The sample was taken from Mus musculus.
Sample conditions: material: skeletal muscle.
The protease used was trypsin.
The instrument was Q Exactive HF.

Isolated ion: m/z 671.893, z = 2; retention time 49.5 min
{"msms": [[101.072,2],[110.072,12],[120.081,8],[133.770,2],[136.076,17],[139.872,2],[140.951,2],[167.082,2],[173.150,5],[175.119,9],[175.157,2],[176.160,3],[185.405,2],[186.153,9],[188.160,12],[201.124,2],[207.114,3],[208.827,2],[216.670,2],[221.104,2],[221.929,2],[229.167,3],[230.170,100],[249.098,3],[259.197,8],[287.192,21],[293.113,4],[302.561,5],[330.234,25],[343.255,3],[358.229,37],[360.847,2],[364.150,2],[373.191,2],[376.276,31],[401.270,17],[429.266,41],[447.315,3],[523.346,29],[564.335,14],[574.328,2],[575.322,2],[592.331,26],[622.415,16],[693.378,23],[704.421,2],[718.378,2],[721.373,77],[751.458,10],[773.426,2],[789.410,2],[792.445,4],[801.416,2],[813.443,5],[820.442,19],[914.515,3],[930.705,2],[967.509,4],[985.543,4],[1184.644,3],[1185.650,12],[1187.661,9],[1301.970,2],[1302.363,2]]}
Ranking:
1. [TMT6plex]-GAAYEVFK[TMT6plex] 0.99
Elemental formula: C58[13C]8H101N11[15N]2O16; Share of listed intensity explained: 78%; Bonds covered: 7 of 7; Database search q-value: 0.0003; Source protein: ATP-dependent translocase ABCB1 (Abcb1a, P21447); Protein positions: 356-363; Taxon: Mus musculus; Precursor neutral mass: 1341.771 Da; Order not shown by the fragments: none
Explained peaks:
120.081 imm. F
136.076 imm. Y
230.170 tag ion
259.197 a1
287.192 b1
293.113 internal YE
330.234 a2
358.229 b2
364.150 internal AYE
376.276 y1
401.270 a3
429.266 b3
523.346 y2
564.335 a4
592.331 b4
622.415 y3
693.378 a5
721.373 b5
751.458 y4
792.445 a6
820.442 b6
914.515 y5
967.509 b7